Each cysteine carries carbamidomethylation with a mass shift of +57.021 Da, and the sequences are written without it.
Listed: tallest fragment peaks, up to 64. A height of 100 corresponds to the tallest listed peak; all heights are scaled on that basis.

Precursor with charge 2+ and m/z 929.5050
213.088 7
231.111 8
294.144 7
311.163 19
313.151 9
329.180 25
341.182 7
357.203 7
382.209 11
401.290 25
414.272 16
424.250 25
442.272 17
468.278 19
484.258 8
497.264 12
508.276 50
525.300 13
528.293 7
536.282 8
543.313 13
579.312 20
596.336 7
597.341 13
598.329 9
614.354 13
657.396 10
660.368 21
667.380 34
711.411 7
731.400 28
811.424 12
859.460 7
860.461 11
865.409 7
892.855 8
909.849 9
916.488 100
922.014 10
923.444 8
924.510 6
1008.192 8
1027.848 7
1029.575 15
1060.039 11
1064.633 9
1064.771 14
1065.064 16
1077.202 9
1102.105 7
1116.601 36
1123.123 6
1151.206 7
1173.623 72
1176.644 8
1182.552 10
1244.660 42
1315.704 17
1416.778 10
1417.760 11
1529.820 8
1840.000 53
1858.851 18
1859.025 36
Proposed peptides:
* QTVLTAAGSIGQASGDLLR - 0.98
PTMs: none | Intensity explained: 52% | Backbone bonds with an ion: 12 of 18 | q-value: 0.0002 | Protein: Talin-2 (TLN2, Q9Y4G6) | Protein positions: 638-656 | Observed mass: 1856.995 Da
Fragment assignments: 213.088: b2-NH3; 329.180: b3; 401.290: y3; 414.272: a4; 424.250: b4-H2O; 442.272: b4; 525.300: b5-H2O; 543.313: b5; 596.336: b6-H2O; 614.354: b6; 660.368: y6; 667.380: b7-H2O; 731.400: y7; 811.424: b9-H2O; 859.460: y8; 916.488: y9; 924.510: b10-H2O; 1029.575: y10; 1116.601: y11; 1173.623: y12; 1244.660: y13; 1315.704: y14; 1529.820: y16

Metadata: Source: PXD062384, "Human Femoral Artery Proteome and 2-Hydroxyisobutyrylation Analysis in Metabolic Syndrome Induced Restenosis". In terms of species, the sample is from Homo sapiens. Digestion of the proteins employed trypsin. The instrument in this experiment was timsTOF Pro. Note that fragments of known charge are reported as if singly charged.